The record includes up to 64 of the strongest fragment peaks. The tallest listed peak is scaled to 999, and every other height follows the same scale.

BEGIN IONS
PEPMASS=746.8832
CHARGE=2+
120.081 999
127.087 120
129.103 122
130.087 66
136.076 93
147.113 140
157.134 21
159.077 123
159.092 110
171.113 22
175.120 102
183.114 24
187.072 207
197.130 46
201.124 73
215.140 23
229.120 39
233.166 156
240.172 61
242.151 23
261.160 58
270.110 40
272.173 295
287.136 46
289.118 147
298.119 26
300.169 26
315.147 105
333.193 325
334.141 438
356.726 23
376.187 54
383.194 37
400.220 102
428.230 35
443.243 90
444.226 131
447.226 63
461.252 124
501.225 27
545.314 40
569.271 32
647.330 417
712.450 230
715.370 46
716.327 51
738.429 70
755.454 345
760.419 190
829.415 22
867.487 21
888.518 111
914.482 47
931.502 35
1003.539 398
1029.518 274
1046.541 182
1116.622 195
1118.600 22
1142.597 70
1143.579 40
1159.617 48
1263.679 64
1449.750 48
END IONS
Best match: DAFIDK[+43.0058]IWQWK
Probability: 90%
Modifications: carbamylation on K6
Chemical formula: C72H101N17O18
Precursor error: +0.5 ppm
Measured neutral mass: 1491.752 Da
Order not shown by the fragments: D1-A2, D5-K6
Ions assigned: imm F 120.081, b3 334.141, y4 647.330, y2 333.193, y7-NH3 1029.518, b2 187.072, y5 760.419, y7 1046.541, FI-CO internal 233.166, y1 147.113, y3-NH3 444.226, y3 461.252, a2 159.077, y1-H2O 129.103, imm W 159.092, WQ internal 315.147, IDK[+43.0058] internal 400.220, y3-H2O 443.243, ID-CO internal 201.124, y8-NH3 1142.597, y1-NH3 130.087, b4 447.226, FI internal 261.160, FID internal 376.187, b6-NH3 716.327, y8 1159.617, y6-NH3 914.482, DK[+43.0058] internal 287.136, ID internal 229.120, IWQ internal 428.230, WQW internal 501.225, IW internal 300.169, b7-NH3 829.415

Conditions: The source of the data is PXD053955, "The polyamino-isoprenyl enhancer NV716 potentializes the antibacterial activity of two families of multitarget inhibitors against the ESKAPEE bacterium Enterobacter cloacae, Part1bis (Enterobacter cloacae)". The biological material was derived from Enterobacter cloacae. Sample details: strain: ATCC 23355; material: cell lysate; extract: streptavidin enrichment of click-labelled proteins. Proteolytic enzyme: trypsin. Instrument = Q Exactive Plus. The peak lists were processed by MaxQuant, which moves fragments of known charge to their 1+ m/z.